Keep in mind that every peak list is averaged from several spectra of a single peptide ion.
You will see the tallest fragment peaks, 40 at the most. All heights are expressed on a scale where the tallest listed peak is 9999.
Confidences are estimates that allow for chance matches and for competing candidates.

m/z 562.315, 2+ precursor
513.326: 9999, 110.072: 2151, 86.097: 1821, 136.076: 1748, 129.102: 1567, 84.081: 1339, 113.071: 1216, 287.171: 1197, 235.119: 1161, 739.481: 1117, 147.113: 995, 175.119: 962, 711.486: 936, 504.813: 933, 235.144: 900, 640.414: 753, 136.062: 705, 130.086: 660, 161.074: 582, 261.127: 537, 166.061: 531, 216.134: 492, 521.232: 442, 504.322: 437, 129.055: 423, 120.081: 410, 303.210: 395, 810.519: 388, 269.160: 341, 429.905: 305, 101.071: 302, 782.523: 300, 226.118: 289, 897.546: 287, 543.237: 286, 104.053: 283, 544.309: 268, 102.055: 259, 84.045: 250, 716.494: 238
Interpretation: RILVTGVAS(+79.97)K
How sure: 0.99
PTMs: phosphorylation on S9 | Theoretical neutral mass: 1122.6162 Da | Intensity explained: 57% | Taxon: Escherichia coli
Peak assignments: [(84.08, "immonium K-NH3"), (86.10, "immonium L/I"), (129.10, "y1-H2O"), (130.09, "y1-NH3"), (147.11, "y1"), (216.13, "y2-H3PO4"), (287.17, "y3-H3PO4"), (513.33, "prec-H3PO4++"), (544.31, "y6-H3PO4"), (640.41, "b6"), (711.49, "a7"), (739.48, "b7"), (782.52, "a8"), (810.52, "b8")]

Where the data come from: The sample was sourced from Escherichia coli. Fragment ions were generated by HCD.